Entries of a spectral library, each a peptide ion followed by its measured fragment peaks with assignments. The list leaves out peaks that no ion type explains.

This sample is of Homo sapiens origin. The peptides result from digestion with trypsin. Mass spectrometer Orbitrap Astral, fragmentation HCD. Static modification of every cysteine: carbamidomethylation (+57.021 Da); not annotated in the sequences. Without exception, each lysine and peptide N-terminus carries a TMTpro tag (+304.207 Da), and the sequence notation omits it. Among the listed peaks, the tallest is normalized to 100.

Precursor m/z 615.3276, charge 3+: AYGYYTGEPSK
136.075	100	imm. Y
159.075	16	int. TG
187.072	10	int. GE
305.214	18	whole tag
318.205	43	y3++
348.256	7	a1
376.254	11	b1
451.320	34	y1
520.340	8	y2-H2O
538.353	34	y2
539.313	15	b2
596.337	61	b3
635.403	86	y3
731.406	20	a4
759.400	95	b4
894.471	9	a5
922.461	16	b5
1080.533	9	b7
1209.582	22	b8
Posterior probability: 99%